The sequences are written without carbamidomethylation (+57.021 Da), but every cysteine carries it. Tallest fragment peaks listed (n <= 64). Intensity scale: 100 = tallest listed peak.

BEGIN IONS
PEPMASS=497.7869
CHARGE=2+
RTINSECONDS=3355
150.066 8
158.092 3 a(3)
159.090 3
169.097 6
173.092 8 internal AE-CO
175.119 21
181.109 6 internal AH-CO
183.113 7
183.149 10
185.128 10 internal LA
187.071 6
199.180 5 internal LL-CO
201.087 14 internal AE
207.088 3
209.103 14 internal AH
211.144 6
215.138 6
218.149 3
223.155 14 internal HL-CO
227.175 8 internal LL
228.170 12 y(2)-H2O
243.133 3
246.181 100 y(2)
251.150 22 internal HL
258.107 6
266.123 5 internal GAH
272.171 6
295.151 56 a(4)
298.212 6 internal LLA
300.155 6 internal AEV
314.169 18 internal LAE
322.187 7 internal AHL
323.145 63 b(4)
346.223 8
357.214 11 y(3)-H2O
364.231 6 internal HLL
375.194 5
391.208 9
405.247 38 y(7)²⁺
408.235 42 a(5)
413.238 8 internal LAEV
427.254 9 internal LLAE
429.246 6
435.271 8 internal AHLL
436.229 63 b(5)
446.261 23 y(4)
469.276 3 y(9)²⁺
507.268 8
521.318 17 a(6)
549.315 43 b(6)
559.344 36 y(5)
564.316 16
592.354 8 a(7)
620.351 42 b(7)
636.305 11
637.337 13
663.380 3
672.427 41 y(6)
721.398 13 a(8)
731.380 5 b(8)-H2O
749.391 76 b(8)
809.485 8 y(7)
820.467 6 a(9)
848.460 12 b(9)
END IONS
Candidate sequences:
1. GGAHLLAEVK - 0.99
Modifications: none
Formula: C44H75N13O13
Explained intensity: 84%
Bonds covered: 8 of 9
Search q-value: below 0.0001
Protein: Protein translocase subunit SecD (secD, Q5LR11)
Neutral mass: 993.559 Da
Residues whose order the peaks leave open: G2-A3

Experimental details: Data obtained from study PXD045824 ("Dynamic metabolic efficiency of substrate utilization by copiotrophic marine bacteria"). Species listed for the study: Alteromonas macleodii and Ruegeria pomeroyi DSS-3. Experimental condition: strain: DSS-3; material: cells; medium: acetate. enzyme=trypsin. Acquisition was done on Orbitrap Fusion.